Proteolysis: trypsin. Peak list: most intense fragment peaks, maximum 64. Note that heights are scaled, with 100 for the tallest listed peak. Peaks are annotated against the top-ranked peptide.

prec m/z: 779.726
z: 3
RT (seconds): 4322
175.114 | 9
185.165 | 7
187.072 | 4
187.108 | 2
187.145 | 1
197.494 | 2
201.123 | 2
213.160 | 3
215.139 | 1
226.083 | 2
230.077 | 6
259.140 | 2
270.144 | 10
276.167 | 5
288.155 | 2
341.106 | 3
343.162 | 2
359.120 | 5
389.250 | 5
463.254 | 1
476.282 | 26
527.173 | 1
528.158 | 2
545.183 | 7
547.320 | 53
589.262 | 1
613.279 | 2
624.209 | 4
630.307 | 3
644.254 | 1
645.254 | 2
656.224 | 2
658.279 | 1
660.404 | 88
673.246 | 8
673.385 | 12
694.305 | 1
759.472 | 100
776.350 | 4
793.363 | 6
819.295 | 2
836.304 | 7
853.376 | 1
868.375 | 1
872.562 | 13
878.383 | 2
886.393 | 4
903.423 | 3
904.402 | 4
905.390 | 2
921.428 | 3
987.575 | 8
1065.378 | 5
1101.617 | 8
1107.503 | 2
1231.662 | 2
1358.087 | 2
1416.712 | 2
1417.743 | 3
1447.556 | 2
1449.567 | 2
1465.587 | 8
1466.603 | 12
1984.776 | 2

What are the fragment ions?
y2 = 276.167, y3 = 389.250, y4 = 476.282, y5 = 547.320, y6 = 660.404, y7 = 759.472, y8 = 872.562, y9 = 987.575, y10 = 1101.617, y13 = 1416.712, b2 = 187.108, b3 = 288.155, b6 = 630.307, b7 = 793.363, b8 = 921.428, b10 = 1107.503, b13 = 1465.587, y2-NH3 = 259.140, b3-H2O = 270.144, b6-NH3 = 613.279, b7-NH3 = 776.350, b8-H2O = 903.423, b8-NH3 = 904.402, internal-IV-CO = 185.165, internal-GE = 187.072, internal-TI-CO = 187.145, internal-SL = 201.123, internal-IV = 213.160, internal-TI = 215.139, internal-DN = 230.077, internal-END-H2O = 341.106, internal-IDN = 343.162, internal-END = 359.120

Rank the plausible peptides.
VSTIDNYQGEENDIVIASLTR
Chance of being right: 0.99

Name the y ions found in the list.
y2, y3, y4, y5, y6, y7, y8, y9, y10 and y13.

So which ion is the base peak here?
For m/z 759.472, the assignment is y7: the last 7 residues (VIASLTR), charge 1+.

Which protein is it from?
AAA+ ATPase domain-containing protein (SMACR_08696, A0A8S8ZF96), residues 980 to 1000.

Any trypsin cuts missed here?
None were missed.